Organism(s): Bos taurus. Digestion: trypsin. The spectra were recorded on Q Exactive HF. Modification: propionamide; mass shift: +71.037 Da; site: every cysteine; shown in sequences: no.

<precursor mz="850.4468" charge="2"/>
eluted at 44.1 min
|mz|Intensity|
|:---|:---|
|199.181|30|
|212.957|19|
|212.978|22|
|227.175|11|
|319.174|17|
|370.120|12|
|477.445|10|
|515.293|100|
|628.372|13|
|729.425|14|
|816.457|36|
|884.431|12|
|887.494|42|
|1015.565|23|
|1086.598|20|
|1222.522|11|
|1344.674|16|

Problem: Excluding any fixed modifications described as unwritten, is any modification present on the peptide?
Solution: No, none to report.

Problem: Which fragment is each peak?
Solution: [(319.174, "y3"), (515.293, "y5"), (628.372, "y6"), (729.425, "y7"), (816.457, "y8"), (887.494, "y9"), (1086.598, "y11"), (1344.674, "y13"), (227.175, "b2"), (884.431, "b8"), (199.181, "a2")]

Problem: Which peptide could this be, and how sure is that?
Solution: LIEEEAQASTIPVGSR
Confidence in the match: high, 99%
Competing matches: none close